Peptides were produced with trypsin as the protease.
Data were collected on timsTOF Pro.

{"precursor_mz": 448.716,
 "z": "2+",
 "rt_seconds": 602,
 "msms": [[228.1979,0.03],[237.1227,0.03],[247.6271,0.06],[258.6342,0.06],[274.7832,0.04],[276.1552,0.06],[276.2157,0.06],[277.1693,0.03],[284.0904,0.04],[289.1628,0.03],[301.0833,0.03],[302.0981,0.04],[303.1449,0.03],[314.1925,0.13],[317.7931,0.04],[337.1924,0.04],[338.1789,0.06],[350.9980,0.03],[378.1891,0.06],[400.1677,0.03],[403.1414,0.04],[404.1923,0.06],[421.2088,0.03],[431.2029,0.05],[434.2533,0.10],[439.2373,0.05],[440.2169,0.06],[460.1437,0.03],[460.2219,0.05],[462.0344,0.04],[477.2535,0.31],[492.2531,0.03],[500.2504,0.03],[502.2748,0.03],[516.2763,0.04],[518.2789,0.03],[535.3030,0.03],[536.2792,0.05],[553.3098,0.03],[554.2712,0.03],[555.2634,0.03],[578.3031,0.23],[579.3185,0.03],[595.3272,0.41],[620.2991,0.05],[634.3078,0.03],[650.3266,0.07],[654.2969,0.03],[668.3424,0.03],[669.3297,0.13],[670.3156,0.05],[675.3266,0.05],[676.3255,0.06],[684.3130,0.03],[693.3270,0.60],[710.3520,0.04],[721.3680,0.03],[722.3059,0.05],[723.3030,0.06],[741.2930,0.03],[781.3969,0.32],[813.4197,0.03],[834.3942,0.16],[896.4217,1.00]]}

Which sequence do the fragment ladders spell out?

From precursor m/z 448.716 and charge 2+, the neutral mass comes to 895.417 Da.

y ladder (C-terminus first), start = water + proton (19.018):
y(n) 595.3272: +576.3094 = a stretch of undetermined residues
y(n) 710.3520: +115.0248 = D
y(n) 781.3969: +71.0449 = A
Subtracting the last y ion from MH+: 115.03 = D

b series, reading in from the N-terminus, initial value a proton (1.007):
b(n) 302.0981: +301.0908 = a gap consistent with D + W
b(n) 403.1414: +101.0433 = T
b(n) 722.3059: +319.1645 = a gap consistent with R + Y
MH+ less water exceeds the last b ion by 156.11, corresponding to R

Reading, N- to C-terminus: DADT[gap 319.1645]R (unresolved stretches are given as masses).

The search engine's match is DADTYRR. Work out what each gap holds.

319.1645 = YR (calculated 319.164)
Its calculated mass is 895.415 Da, and the precursor gives 895.417.

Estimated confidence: near certain
Peak assignments:
prec 896.4217
y5-NH3 693.3270
y4 595.3272
y6 781.3969
y3-NH3 477.2535
y4-NH3 578.3031
y2-NH3 314.1925
b6 722.3059
y5 710.3520
b4 403.1414
b3-H2O 284.0904
b3 302.0981
y4-H2O++ 289.1628